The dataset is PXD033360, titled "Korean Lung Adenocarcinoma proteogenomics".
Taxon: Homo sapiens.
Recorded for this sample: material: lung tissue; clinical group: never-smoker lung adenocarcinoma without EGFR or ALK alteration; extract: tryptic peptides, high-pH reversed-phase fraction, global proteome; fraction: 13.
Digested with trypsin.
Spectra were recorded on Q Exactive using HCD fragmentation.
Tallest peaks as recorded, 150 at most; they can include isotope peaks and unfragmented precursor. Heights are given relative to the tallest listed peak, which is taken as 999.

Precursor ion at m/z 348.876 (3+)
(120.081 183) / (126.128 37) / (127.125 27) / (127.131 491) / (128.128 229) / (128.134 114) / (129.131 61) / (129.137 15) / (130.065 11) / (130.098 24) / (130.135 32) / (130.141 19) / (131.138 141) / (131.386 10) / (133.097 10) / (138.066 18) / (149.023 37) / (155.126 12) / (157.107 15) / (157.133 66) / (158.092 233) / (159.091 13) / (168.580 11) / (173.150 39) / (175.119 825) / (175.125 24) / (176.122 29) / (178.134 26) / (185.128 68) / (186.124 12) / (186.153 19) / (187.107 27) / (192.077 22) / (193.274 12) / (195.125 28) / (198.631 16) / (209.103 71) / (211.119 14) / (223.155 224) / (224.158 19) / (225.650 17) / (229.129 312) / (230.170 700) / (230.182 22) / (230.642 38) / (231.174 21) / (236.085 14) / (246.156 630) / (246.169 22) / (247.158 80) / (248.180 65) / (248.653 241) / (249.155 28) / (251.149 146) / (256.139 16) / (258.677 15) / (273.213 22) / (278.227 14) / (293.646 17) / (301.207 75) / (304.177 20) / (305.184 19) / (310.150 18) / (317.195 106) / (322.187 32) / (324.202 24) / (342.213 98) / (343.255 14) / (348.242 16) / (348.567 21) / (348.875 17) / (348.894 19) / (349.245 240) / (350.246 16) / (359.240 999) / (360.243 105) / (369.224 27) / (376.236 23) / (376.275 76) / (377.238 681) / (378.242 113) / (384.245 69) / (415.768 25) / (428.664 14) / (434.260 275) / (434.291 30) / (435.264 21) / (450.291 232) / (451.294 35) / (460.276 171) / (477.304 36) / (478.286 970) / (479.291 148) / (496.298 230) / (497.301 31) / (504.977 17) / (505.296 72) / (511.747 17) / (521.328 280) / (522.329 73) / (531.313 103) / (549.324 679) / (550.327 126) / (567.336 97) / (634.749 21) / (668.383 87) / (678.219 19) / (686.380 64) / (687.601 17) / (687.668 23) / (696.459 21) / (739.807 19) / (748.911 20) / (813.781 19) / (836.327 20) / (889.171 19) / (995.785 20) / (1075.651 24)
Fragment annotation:
120.081: imm F
126.128: reporter ion
127.125: reporter ion
127.131: reporter ion
128.128: reporter ion
128.134: reporter ion
129.131: reporter ion
129.137: reporter ion
130.135: reporter ion
130.141: reporter ion
131.138: reporter ion
157.107: y1-H2O
157.133: int. IA-CO
158.092: y1-NH3
175.119: y1
176.122: y1 iso1
185.128: int. IA
209.103: int. AH
223.155: int. HI-CO
224.158: int. HI-CO iso1
229.129: y2-NH3
230.170: intact tag
231.174: intact tag iso1
246.156: y2
247.158: y2 iso1
248.653: y4++
249.155: y4++ iso1
251.149: int. HI
310.150: int. TAH
322.187: int. AHI
342.213: y3-NH3
348.875: parent+++
359.240: y3
360.243: y3 iso1
377.238: b1
378.242: b1 iso1
450.291: a2
451.294: a2 iso1
460.276: b2-H2O
478.286: b2
479.291: b2 iso1
496.298: y4
497.301: y4 iso1
521.328: a3
522.329: a3 iso1
531.313: b3-H2O
549.324: b3
550.327: b3 iso1
567.336: y5
668.383: y6
686.380: b4
Peptide call: [+229.1629]-FTAHIAR
Posterior probability: 0.99
PTMs: a TMT 6/10/11-plex tag on the N-terminus
Theoretical neutral mass: 1043.6079 Da
Share of listed intensity explained: 83%
Bond coverage: 6 of 6
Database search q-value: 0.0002
From protein: Ectonucleotide pyrophosphatase/phosphodiesterase family member 3 (ENPP3, O14638)
Residues: 832-838
Species: Homo sapiens
Neutral mass: 1043.606 Da
Stretches of unproven order: none